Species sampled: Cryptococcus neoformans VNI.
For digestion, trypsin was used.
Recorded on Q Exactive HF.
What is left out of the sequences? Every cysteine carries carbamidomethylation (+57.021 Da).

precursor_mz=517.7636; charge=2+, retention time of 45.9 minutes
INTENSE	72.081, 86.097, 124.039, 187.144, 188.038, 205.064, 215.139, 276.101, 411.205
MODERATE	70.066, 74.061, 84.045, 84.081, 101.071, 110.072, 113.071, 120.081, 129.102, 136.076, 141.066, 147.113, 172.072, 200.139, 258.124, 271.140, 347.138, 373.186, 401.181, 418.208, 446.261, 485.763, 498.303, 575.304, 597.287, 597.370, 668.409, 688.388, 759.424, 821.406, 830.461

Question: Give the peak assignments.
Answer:
y1+ 147.11
y4+ 446.26
y5+ 575.30
y6+ 688.39
y7+ 759.42
y8+ 830.46
b2+ 205.06
b3+ 276.10
b4+ 347.14
y1-H2O+ 129.10
b2-CH4SO+ 141.07
p-CH4SO++ 485.76
imm E-H2O 84.05
imm K-NH3 84.08
imm L/I 86.10

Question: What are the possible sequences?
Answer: GM[Oxidation]AAIEDAIK, high

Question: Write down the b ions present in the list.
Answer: b2, b3 and b4.

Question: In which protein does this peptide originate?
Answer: Glutamine synthetase (CNAG_00457, J9VJ14), residues 265 to 274.

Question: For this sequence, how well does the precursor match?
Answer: We calculate m/z 517.7630, so the error is +1.2 ppm.

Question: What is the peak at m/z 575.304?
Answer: The ion y5+ gives the peak at m/z 575.304; it corresponds to the last 5 residues (EDAIK), charge 1+.